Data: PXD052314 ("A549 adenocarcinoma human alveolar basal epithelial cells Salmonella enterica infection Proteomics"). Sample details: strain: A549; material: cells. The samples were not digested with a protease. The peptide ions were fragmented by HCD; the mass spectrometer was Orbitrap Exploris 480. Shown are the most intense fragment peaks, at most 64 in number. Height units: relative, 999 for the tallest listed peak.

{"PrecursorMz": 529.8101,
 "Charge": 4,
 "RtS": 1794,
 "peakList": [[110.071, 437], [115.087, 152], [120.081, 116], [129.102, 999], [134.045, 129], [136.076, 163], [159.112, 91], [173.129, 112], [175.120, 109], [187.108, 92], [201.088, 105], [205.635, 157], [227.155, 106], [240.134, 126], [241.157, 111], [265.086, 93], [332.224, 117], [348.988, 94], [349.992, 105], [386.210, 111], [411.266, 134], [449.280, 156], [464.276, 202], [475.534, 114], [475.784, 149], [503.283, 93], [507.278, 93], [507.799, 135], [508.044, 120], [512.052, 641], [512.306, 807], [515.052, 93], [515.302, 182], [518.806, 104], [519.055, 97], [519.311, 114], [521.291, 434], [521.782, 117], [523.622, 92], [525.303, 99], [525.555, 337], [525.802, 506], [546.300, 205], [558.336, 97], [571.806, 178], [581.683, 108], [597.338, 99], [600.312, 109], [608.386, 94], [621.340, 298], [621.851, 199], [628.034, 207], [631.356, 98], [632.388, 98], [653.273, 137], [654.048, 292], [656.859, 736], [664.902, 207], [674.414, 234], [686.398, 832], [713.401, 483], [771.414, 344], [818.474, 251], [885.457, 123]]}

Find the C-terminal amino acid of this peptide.
Residue: alanine (A).

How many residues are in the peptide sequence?
19 residues long.

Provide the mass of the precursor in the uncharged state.
Subtract 1.00728 from the m/z and multiply the result by 4: 2115.211 Da.

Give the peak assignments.
546.300 (y5), 771.414 (y7), 386.210 (y7^2), 885.457 (y8), 521.291 (y9^2), 571.806 (y10^2), 621.340 (y11^2), 656.859 (y12^2), 713.401 (y13^2), 818.474 (y15^2), 654.048 (y18^3), 205.635 (b3^2), 241.157 (b4^2), 411.266 (b11^3), 449.280 (b12^3), 581.683 (b16^3), 201.088 (y2-NH3), 464.276 (b4-NH3), 674.414 (b6-NH3), 664.902 (b12-NH3^2), 525.303 (p-H2O^4), 525.555 (p-NH3^4), 525.802 (p-NH3^4 13C)

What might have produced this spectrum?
{"RPRAPIIAVTRNPQTARQA": 0.99}